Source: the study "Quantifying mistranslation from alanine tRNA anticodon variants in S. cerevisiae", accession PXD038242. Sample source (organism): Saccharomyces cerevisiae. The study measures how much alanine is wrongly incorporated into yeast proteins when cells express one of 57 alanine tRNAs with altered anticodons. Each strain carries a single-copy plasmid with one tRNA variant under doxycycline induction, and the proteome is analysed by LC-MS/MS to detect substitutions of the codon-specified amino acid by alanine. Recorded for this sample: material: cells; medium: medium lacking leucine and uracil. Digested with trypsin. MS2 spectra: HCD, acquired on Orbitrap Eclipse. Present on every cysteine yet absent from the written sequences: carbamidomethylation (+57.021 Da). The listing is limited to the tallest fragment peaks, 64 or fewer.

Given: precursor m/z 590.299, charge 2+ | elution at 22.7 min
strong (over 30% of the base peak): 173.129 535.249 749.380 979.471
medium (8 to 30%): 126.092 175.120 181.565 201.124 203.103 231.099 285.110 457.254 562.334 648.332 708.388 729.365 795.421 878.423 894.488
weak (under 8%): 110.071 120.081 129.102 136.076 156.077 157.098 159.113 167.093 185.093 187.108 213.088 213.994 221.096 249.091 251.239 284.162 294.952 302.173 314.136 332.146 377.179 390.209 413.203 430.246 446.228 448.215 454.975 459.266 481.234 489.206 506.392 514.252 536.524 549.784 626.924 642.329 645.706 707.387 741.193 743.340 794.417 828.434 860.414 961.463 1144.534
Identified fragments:
175.12  y1 +R
377.18  y3 +SD
448.22  y4 +A
535.25  y5 +S
648.33  y6 +L
749.38  y7 +T
878.42  y8 +E
979.47  y9 +T
201.12  b2 +TV
302.17  b3 +T
860.41  y8-H2O
961.46  y9-H2O
481.23  y9-H2O++
284.16  b3-H2O
413.20  b4-H2O
514.25  b5-H2O
173.13  a2
203.10  TE-CO internal
213.09  TE-H2O internal
231.10  TE internal
314.14  TET-H2O internal
332.15  TET internal
Assignment: TVTETLSASDR (confidence 0.99)
Chemical formula: C47H82N14O21
Calculated monoisotopic mass: 1178.5779 Da
Share of listed intensity explained: 62%
Backbone bonds with an ion: 8 of 10
Neutral mass: 1178.583 Da
Stretches of unproven order: T1-V2, S9-D10